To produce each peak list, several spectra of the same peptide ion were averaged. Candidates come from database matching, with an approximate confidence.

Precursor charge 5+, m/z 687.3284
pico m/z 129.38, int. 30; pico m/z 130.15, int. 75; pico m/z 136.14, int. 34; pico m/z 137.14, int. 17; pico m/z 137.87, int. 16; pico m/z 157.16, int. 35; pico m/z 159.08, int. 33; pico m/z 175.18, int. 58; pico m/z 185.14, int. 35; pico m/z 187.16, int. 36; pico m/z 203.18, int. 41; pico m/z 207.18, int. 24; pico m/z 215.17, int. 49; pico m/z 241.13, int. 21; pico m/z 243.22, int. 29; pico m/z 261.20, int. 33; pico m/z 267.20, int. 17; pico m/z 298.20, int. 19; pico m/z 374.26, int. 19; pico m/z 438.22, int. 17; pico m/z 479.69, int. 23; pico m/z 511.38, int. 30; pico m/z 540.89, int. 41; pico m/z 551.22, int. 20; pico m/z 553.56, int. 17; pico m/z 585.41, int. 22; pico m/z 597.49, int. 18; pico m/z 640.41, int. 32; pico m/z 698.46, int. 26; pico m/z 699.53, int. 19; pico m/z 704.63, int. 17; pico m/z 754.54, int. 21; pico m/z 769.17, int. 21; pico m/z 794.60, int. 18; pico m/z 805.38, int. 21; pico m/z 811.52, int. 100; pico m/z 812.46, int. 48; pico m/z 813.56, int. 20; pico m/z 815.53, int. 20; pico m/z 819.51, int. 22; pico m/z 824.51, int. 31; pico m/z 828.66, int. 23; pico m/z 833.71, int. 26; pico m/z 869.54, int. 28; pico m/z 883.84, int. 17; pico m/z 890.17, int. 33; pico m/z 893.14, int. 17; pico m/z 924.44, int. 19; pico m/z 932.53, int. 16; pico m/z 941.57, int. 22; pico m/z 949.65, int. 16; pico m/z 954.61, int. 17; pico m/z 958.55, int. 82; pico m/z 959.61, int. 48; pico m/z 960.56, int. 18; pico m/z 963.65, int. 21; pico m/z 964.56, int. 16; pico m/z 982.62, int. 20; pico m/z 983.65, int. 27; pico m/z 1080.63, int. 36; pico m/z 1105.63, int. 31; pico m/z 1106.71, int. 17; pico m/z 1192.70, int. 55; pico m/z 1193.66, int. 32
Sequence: TTIEEESSWIHSHLTGDGFLSFFGNEHINK
Certainty: high
PTMs: none | Theoretical neutral mass: 3431.6058 Da | Cleavages seen: 10 of 29 | Residues whose order the peaks leave open: I3-L20, N29-K30
Interpreted peaks: 130.15 [y1-NH3+], 159.08 [immonium W], 175.18 [a2+], 185.14 [b2-H2O+], 203.18 [b2+], 243.22 [y2-H2O+], 261.20 [y2+], 298.20 [b3-H2O+], 374.26 [y3+], 511.38 [y4+], 553.56 [y9++], 640.41 [y5+], 754.54 [y6+], 811.52 [y7+], 812.46 [y7+ 13C], 958.55 [y8+], 959.61 [y8+ 13C], 1105.63 [y9+], 1106.71 [y9+ 13C], 1192.70 [y10+], 1193.66 [y10+ 13C]

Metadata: Species of origin: Zea mays. The technique used to fragment the peptides was HCD. Fragment tolerance: 0.5 m/z.